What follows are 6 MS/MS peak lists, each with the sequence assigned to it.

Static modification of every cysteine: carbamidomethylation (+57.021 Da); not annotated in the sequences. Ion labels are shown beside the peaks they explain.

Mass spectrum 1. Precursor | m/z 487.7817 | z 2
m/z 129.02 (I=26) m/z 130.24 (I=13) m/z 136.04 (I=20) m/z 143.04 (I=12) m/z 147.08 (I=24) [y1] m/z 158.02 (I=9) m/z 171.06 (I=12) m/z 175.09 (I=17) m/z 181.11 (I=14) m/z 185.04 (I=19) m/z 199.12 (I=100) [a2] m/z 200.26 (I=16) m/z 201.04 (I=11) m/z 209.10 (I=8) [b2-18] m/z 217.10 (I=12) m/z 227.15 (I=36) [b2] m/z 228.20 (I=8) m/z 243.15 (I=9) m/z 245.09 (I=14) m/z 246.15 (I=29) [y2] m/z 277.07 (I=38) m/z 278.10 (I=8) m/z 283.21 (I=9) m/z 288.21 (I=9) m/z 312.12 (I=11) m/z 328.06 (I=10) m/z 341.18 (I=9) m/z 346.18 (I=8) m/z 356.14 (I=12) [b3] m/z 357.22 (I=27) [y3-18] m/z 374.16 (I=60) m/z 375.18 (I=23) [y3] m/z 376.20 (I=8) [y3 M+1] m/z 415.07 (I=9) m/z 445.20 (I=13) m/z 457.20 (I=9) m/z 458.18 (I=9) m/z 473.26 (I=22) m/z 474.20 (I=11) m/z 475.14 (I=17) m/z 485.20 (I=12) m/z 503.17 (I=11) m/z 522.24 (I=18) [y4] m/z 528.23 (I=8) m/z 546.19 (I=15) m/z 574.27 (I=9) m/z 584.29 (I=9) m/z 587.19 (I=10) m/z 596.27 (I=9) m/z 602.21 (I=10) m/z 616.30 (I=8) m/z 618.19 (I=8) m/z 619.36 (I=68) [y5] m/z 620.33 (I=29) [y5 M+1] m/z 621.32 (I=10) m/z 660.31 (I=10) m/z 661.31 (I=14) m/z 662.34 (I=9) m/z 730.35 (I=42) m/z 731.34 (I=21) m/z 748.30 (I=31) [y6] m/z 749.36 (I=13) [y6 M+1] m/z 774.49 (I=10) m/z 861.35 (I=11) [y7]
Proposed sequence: LLEPFEVK (confidence 99%)
Error: +0.4 ppm; Species: Trichodesmium erythraeum

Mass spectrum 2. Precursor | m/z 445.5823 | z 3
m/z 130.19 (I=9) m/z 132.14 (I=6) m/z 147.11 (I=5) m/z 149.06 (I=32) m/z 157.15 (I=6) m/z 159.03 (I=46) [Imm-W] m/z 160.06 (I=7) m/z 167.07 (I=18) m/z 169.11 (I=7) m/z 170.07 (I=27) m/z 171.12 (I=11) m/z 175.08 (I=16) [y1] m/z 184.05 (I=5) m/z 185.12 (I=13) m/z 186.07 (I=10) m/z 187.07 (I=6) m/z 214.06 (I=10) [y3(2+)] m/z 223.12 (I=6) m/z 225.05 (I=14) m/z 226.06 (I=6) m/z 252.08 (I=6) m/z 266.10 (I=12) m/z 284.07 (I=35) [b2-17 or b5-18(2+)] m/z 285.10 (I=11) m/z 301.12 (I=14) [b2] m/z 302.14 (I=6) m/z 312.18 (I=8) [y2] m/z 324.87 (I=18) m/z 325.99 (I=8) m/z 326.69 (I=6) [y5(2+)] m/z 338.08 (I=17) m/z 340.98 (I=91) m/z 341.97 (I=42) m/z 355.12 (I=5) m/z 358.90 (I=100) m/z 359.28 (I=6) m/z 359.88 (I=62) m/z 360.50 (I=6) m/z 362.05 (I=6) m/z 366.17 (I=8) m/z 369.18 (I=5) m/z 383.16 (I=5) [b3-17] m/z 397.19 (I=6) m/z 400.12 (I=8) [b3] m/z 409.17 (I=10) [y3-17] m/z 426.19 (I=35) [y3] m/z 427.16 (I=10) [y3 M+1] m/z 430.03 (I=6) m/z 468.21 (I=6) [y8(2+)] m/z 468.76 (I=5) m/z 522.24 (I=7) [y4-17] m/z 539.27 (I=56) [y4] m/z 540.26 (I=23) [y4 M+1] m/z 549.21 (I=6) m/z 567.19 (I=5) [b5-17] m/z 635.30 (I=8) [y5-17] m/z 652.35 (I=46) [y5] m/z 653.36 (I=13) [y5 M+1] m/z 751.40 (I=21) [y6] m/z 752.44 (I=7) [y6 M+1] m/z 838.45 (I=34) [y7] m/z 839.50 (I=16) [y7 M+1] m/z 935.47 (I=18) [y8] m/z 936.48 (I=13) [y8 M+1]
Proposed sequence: WNVPSVLLNHR (confidence 99%)
Error: -0.3 ppm; Species: Trichodesmium erythraeum

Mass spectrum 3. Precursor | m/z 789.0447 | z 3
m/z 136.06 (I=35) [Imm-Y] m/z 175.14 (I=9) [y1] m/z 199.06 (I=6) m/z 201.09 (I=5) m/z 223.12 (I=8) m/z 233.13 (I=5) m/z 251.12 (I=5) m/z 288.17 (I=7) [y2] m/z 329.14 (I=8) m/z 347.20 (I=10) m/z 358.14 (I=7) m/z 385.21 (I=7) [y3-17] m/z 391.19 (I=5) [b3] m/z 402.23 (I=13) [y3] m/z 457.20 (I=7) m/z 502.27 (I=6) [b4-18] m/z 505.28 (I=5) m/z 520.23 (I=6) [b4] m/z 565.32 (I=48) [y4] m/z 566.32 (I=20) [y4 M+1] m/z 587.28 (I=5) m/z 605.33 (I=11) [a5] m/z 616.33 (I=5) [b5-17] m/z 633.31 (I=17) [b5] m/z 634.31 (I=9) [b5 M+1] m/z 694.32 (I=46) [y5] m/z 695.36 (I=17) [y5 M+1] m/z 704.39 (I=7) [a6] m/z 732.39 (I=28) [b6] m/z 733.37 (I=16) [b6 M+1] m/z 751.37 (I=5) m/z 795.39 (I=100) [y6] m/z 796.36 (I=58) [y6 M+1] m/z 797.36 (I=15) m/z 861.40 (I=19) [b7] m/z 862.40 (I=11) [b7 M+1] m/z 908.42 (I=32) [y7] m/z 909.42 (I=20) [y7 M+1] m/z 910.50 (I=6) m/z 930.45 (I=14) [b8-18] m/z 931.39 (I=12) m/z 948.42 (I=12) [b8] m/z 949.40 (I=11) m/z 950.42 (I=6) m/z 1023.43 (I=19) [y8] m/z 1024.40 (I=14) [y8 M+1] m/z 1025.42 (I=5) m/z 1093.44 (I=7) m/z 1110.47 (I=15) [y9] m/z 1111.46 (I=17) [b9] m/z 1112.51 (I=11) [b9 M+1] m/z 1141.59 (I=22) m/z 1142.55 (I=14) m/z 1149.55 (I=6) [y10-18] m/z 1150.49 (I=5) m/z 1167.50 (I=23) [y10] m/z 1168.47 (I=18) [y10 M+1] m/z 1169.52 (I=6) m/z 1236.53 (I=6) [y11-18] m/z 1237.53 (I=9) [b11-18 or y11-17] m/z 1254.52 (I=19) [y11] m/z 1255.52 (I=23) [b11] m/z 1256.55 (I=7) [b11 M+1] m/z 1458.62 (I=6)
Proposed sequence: KFDELVESYSGSDLTEYNLR (confidence 99%)
Error: +0.1 ppm; Species: Trichodesmium erythraeum

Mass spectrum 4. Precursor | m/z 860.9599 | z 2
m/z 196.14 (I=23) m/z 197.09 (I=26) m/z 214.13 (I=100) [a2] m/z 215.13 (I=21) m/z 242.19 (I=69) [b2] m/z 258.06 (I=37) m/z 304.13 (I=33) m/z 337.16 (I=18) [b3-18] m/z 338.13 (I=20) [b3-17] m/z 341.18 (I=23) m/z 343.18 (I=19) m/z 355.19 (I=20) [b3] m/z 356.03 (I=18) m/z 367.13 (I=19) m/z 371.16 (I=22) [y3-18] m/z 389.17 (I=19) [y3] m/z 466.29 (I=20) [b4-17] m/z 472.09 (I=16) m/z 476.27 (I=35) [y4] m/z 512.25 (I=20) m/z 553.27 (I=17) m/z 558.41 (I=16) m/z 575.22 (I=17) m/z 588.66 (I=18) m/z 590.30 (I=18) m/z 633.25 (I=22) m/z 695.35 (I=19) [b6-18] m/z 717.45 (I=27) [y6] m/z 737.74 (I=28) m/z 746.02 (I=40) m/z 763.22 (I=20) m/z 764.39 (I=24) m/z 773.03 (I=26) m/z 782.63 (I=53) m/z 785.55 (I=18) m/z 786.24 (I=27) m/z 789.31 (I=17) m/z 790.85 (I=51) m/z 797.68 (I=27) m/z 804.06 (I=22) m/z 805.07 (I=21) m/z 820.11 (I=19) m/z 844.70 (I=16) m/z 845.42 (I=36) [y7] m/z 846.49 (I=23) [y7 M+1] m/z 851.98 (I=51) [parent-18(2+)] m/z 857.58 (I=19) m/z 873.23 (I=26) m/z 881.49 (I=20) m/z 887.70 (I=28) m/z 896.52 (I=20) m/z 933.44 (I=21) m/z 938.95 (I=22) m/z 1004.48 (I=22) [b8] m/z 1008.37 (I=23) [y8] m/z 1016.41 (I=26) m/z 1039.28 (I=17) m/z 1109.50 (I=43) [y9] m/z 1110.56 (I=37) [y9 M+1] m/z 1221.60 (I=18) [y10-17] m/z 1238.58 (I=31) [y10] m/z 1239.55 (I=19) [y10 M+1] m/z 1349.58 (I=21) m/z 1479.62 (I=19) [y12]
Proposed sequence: QILQETYQQLSLEK (confidence 99%)
Error: +0.5 ppm; Species: Trichodesmium erythraeum

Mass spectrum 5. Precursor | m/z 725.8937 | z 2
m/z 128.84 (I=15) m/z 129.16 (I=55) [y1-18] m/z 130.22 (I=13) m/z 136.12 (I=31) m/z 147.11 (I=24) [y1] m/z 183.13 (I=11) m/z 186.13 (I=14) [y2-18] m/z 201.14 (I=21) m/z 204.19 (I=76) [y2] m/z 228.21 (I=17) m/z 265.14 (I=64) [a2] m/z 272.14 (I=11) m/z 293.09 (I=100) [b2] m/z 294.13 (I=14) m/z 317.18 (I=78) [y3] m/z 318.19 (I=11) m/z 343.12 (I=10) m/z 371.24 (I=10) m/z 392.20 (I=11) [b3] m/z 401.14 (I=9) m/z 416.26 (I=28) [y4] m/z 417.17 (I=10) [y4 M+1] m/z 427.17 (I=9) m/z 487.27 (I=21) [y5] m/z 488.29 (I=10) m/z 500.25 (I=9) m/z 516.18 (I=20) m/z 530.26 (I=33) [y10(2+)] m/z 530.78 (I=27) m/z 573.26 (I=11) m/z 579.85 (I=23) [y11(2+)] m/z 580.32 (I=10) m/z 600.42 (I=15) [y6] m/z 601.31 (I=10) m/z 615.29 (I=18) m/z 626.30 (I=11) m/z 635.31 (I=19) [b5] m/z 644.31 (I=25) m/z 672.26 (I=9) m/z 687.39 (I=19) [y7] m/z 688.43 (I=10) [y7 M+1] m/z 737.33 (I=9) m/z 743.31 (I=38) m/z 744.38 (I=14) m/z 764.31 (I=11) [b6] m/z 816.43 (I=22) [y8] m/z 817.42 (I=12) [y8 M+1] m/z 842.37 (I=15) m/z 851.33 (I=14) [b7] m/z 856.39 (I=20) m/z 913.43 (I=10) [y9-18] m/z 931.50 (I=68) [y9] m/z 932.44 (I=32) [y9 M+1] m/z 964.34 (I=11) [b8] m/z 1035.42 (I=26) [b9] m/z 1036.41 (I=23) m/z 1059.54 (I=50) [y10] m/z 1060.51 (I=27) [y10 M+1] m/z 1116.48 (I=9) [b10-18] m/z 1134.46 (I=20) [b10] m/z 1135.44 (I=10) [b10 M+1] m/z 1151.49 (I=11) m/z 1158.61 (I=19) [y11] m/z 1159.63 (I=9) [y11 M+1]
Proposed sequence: YEVKDESLAVLGK (confidence 99%)
Error: +0.9 ppm; Species: Trichodesmium erythraeum

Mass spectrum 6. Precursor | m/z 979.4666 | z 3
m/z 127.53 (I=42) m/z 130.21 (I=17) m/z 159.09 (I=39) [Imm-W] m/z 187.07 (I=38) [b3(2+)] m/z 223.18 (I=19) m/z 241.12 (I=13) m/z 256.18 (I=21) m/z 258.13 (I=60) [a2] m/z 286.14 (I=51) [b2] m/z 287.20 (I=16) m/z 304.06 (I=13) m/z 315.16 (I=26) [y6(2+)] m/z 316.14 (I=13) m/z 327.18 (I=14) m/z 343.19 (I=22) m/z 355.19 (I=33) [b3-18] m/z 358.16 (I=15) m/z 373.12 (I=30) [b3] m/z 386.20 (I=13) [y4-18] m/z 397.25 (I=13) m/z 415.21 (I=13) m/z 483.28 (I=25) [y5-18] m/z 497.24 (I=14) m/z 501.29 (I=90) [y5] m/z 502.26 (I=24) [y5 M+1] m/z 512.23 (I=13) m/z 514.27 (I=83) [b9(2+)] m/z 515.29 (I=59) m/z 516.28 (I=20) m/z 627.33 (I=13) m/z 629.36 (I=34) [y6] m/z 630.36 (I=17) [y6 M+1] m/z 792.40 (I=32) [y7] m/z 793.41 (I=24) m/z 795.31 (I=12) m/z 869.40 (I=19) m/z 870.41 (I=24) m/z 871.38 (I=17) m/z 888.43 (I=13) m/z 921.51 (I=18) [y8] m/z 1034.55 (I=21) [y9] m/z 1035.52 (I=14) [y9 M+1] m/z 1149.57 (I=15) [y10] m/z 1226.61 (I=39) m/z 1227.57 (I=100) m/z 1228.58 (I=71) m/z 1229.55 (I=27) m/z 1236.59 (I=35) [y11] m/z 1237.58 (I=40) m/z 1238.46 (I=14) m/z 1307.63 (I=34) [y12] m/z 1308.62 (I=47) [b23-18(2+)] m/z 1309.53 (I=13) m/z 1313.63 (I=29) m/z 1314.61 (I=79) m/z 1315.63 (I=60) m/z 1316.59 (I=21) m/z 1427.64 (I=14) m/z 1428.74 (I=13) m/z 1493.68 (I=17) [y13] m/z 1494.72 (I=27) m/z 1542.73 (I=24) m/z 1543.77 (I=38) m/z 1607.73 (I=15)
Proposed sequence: VWSYSTSDTSTDLWASDLEYKPTGVK (confidence 90%)
Error: +0.6 ppm; Species: Trichodesmium erythraeum

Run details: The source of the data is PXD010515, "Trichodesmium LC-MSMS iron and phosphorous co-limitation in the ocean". The biological material was derived from Trichodesmium erythraeum IMS101. Experimental condition: strain: IMS101. Digest: trypsin. Spectra were acquired on Orbitrap Fusion. MS2 resolution: low (0.5 m/z tolerance).